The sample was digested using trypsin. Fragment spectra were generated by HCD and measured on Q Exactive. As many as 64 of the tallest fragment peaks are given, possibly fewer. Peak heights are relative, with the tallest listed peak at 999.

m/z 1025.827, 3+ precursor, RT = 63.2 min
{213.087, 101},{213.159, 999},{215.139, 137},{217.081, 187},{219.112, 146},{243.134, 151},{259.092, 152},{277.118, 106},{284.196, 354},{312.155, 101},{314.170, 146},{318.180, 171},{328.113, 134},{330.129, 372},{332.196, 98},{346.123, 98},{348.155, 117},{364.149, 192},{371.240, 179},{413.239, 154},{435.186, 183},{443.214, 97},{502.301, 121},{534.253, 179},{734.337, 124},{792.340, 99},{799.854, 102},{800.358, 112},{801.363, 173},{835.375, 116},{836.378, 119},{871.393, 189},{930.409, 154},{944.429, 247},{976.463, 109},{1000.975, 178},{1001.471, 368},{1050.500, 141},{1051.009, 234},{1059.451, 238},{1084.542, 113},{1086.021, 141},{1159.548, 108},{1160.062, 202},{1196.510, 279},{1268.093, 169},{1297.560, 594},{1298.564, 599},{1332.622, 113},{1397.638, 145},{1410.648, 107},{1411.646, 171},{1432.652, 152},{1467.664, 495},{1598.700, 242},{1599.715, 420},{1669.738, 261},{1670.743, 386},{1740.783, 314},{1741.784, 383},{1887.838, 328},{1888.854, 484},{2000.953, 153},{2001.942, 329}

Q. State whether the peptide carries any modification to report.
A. No reportable modification.

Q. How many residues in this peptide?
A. It contains 27 residues.

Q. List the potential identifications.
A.
- VLAEESEFAVIFAAMGITHEEANYFMR (confident, 99%)

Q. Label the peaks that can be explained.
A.
| m/z | ion |
|---|---|
| 213.16 | b2 |
| 1298.56 | y10 13C |
| 1297.56 | y10 |
| 1467.66 | y12 |
| 1888.85 | y16 13C |
| 1599.72 | y13 13C |
| 1670.74 | y14 13C |
| 1741.78 | y15 13C |
| 330.13 | int(AEE) |
| 1001.47 | y17++ 13C |
| 284.20 | b3 |
| 2001.94 | y17 13C |
| 1887.84 | y16 |
| 1740.78 | y15 |
| 1196.51 | y9 |
| 1669.74 | y14 |
| 944.43 | y16++ |
| 1598.70 | y13 |
| 1059.45 | y8 |
| 1051.01 | y18++ 13C |
| 364.15 | int(SEF) |
| 217.08 | int(ES) |
| 435.19 | int(SEFA) |
| 1000.98 | y17++ |
| 801.36 | y6 |
| 318.18 | int(FAV) |
| 1411.65 | y11 13C |
| 930.41 | y7 |
| 413.24 | b4 |
| 2000.95 | y17 |
| 259.09 | int(EE) |
| 314.17 | int(LAE) |
| 219.11 | int(FA) |
| 1050.50 | y18++ |
| 1086.02 | y19++ |
| 215.14 | int(IT) |
| 328.11 | int(EES-H2O) |
| 734.34 | y12++ |
| 348.16 | int(EFA) |
| 835.38 | y14++ |
| 800.36 | y13++ 13C |
| 976.46 | b9 |
| 1159.55 | y20++ |
| 1410.65 | y11 |
| 277.12 | int(EF) |
| 799.85 | y13++ |
| 332.20 | int(IFA) |
| 346.12 | int(EES) |
| 443.21 | int(LAEE) |

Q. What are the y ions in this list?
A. y6, y7, y8, y9, y10, y11, y12, y13, y14, y15, y16, y17, y18, y19 and y20.

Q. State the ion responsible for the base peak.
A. Peak at m/z 213.159, assigned b2: the first 2 residues (VL), charge 1+.

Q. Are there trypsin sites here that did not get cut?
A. No.

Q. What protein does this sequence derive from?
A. A-type ATP synthase subunit B (atpB, O27035, Methanothermobacter thermautotrophicus), residues 175 to 201.